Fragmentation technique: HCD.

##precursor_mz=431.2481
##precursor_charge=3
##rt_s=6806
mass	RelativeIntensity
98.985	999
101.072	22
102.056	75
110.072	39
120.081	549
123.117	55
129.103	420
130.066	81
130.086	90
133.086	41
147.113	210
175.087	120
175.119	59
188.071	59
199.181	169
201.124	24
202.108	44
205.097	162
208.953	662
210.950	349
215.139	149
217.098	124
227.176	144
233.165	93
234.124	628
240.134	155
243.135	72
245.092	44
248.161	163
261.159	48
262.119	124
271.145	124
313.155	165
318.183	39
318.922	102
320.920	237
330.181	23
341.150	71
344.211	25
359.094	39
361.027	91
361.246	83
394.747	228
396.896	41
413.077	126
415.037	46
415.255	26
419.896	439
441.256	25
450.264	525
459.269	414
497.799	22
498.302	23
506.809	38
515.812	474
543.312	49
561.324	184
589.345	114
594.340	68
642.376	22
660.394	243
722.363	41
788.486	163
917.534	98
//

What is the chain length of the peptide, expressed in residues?
The peptide has 11 residues.

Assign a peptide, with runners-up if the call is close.
#1 NFIEKVEALTK: 0.99

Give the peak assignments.
102.06 [E immonium]; 120.08 [F immonium]; 129.10 [y1-H2O]; 130.09 [y1-NH3]; 147.11 [y1]; 215.14 [int LT]; 233.17 [int FI-CO]; 234.12 [a2]; 243.14 [int IE]; 245.09 [b2-NH3]; 248.16 [y2]; 261.16 [int FI]; 262.12 [b2]; 344.21 [y9 3+]; 361.25 [y3]; 394.75 [y7 2+]; 415.26 [y4-NH3]; 450.26 [y8-H2O 2+]; 459.27 [y8 2+]; 506.81 [y9-H2O 2+]; 515.81 [y9 2+]; 543.31 [y5-H2O]; 561.32 [y5]; 589.35 [y10 2+]; 642.38 [y6-H2O]; 660.39 [y6]; 788.49 [y7]; 917.53 [y8]